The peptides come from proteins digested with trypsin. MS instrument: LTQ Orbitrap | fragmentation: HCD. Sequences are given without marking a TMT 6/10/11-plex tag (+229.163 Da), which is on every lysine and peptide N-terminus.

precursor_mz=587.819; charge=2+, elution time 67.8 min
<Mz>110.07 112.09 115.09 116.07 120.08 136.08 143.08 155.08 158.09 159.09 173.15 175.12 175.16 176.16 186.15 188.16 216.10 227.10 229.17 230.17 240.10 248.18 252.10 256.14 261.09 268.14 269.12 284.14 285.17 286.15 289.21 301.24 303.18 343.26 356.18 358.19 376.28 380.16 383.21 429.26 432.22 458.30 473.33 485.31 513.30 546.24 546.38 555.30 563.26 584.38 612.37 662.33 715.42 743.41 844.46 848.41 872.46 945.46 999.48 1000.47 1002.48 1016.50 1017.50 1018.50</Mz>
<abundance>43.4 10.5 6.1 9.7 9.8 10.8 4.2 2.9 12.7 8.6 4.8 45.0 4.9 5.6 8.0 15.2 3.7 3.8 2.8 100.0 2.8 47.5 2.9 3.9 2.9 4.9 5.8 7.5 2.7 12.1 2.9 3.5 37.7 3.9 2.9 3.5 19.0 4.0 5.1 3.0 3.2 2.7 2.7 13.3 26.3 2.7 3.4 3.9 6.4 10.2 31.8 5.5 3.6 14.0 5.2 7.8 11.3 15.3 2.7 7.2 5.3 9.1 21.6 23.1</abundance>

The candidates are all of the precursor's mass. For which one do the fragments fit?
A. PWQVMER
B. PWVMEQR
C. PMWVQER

Select B (PWVMEQR).

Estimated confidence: firm
What each peak is: 112.09 (Imm-R-NH3) | 158.09 (y1-NH3+) | 159.09 (Imm-W) | 175.12 (y1+) | 230.17 (whole tag) | 285.17 (y2-H2O+) | 286.15 (y2-NH3+) | 303.18 (y2+) | 432.22 (y3+) | 485.31 (a2+) | 513.30 (b2+) | 546.24 (y4-NH3+) | 563.26 (y4+) | 584.38 (a3+) | 612.37 (b3+) | 662.33 (y5+) | 715.42 (a4+) | 743.41 (b4+) | 844.46 (a5+) | 848.41 (y6+) | 872.46 (b5+)